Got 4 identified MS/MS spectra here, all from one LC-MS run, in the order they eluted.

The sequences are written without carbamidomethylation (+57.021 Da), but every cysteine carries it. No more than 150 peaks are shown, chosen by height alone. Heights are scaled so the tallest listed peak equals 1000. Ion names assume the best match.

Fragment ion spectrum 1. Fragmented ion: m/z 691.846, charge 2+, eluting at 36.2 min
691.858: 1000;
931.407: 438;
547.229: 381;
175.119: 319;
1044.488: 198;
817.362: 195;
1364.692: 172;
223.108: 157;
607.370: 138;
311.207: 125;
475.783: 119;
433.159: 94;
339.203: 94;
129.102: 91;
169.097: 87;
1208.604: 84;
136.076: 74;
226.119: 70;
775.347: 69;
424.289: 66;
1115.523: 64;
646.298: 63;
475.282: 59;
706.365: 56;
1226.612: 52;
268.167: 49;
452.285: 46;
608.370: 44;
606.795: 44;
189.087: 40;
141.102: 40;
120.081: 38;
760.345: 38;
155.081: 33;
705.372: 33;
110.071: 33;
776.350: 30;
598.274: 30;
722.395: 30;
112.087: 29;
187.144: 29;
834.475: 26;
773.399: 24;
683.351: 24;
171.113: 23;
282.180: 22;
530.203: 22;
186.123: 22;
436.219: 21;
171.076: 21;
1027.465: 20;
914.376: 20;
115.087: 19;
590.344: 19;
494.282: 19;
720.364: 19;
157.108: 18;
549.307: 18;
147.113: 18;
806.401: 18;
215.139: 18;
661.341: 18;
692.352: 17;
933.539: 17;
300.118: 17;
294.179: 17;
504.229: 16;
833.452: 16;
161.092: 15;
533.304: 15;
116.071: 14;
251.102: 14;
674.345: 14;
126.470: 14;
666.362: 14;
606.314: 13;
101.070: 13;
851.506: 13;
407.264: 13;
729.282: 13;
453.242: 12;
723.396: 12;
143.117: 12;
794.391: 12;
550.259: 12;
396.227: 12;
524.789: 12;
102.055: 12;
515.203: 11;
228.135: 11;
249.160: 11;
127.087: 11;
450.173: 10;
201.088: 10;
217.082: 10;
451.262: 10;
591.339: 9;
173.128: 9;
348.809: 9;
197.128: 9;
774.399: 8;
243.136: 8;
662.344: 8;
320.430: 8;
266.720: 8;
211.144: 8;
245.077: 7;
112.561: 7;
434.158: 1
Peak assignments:
y1	175.119
y3	450.173
y4	547.229
y5	646.298
y6	760.345
y7	817.362
y8	931.407
y9	1044.488
y10	1115.523
y11^2	606.795
b2	171.113
b3	268.167
b4	339.203
b5	452.285
y1-H2O	157.108
y4-NH3	530.203
y8-NH3	914.376
y9-NH3	1027.465
y11-NH3^2	598.274
b6-NH3	549.307
b8-NH3	720.364
a2	143.117
a4	311.207
a5	424.289
internal GP-CO	127.087
internal PA-CO	141.102
internal GP	155.081
internal PA	169.097
internal VP	197.128
internal GPA	226.119
internal LN	228.135
internal PAL	282.180
internal PALN	396.227
internal PALNG	453.242
immonium R-NH3	112.087
Rank 1: LGPALNGNVPCDR (99%)

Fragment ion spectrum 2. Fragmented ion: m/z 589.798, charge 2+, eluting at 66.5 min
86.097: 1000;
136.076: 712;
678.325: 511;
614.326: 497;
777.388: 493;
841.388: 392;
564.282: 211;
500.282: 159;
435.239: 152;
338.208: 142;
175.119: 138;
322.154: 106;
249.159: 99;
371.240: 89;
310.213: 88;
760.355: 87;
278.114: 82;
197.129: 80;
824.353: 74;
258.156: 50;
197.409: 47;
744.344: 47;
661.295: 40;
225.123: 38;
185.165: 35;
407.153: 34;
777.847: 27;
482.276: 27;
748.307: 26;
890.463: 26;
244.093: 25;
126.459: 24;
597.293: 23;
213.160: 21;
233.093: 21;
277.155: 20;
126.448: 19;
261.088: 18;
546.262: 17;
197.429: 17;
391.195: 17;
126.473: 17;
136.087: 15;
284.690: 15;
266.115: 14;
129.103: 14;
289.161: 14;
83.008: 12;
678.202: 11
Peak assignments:
y1	175.119
y2	322.154
y3	435.239
y4	564.282
y5	678.325
y6	841.388
b2	225.123
b3	338.208
y2-CH4SO	258.156
y3-CH4SO	371.240
y4-CH4SO	500.282
y5-CH4SO	614.326
y5-NH3	661.295
y6-CH4SO	777.388
a2	197.129
a3	310.213
internal NE	244.093
internal IY-CO	249.159
internal IY	277.155
internal YN	278.114
internal IYN	391.195
internal YNE	407.153
immonium L/I	86.097
immonium Y	136.076
Rank 1: [Gln->pyro-Glu]-QLIYNEIM[Oxidation]R (99%)

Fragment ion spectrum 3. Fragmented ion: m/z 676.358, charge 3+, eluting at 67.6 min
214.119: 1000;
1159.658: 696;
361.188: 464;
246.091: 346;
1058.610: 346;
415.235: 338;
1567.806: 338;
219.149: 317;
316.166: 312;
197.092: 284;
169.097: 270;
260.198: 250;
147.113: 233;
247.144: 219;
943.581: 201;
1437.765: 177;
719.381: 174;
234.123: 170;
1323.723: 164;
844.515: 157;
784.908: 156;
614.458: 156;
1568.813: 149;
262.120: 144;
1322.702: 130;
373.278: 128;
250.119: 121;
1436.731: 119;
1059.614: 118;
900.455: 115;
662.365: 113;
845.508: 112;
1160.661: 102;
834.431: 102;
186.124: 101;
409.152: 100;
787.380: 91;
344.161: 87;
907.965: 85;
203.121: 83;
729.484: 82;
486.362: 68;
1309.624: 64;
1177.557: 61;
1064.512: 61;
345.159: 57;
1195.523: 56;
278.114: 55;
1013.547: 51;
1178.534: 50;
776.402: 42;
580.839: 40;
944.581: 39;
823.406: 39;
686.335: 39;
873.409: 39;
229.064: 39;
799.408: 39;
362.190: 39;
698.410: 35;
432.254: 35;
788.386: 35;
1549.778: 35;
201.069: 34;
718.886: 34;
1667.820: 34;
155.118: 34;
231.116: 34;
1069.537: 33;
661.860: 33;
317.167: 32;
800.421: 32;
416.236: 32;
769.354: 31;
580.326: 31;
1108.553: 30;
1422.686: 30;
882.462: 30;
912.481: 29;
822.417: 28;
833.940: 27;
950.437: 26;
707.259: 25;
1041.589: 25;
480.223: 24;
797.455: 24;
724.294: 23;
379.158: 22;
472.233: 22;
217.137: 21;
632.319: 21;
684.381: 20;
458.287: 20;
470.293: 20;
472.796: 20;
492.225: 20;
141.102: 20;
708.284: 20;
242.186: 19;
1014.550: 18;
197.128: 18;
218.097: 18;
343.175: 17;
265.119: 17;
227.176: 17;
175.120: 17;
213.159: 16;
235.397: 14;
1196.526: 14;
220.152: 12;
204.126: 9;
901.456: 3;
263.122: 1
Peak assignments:
y1	147.113
y2	260.198
y3	373.278
y4	486.362
y5	614.458
y6	729.484
y7	844.515
y8	943.581
y9	1058.610
y10	1159.658
y10^2	580.326
y11	1322.702
y11^2	661.860
y12^2	718.886
y13	1567.806
y14^2	833.940
b2	214.119
b3	361.188
y2-H2O	242.186
y9-NH3	1041.589
y13-H2O	1549.778
b2-NH3	197.092
b3-H2O	343.175
b3-NH3	344.161
a2	186.124
internal VM-CO	203.121
internal MN-CO	218.097
internal FV-CO	219.149
internal II	227.176
internal VM	231.116
internal NF-CO	234.123
internal MN	246.091
internal FV	247.144
internal NY-CO	250.119
internal NF	262.120
internal YT	265.119
internal NY	278.114
internal VMN	345.159
internal NYT	379.158
internal MNY	409.152
internal DKII	470.293
internal NFVM	492.225
internal VM-CO isotope	204.126
internal FV-CO isotope	220.152
internal NF isotope	263.122
b3 isotope	362.190
y8 isotope	944.581
y9 isotope	1059.614
y10 isotope	1160.661
y13 isotope	1568.813
Rank 1: VNFVMNYTDVDDKIIIK (99%)

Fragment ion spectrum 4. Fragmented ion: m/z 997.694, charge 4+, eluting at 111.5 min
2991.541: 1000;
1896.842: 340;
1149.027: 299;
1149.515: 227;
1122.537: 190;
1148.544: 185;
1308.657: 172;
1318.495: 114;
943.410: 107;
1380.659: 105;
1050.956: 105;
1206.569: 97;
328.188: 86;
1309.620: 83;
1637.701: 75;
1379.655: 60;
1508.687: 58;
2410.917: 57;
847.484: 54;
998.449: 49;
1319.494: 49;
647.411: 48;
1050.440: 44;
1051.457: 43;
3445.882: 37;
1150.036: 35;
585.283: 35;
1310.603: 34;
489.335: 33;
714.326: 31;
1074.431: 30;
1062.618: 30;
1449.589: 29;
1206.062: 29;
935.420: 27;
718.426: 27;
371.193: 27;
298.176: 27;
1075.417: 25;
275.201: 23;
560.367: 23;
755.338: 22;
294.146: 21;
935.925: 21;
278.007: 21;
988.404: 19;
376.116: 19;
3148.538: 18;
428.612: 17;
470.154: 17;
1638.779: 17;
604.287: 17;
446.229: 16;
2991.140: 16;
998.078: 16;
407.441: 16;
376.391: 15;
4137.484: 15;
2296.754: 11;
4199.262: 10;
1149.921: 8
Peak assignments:
y2	275.201
y4	489.335
y5	560.367
y6	647.411
y8	847.484
y10	1122.537
y12	1379.655
y13	1508.687
y16^2	935.420
y18^2	1050.440
y20^2	1148.544
y28^2	1637.701
b3	328.188
b5	585.283
b6	714.326
b8	943.410
b9	1074.431
b11	1318.495
internal PVT	298.176
internal MED	376.116
y16^2 isotope	935.925
b11 isotope	1319.494
Rank 1: DVLQEEDNMEDFLNPVTETMEEAWCDEASATLKK (90%)

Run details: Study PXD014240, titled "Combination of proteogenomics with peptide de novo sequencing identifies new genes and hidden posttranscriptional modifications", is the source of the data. The sample was taken from Sordaria macrospora. For digestion, trypsin was used.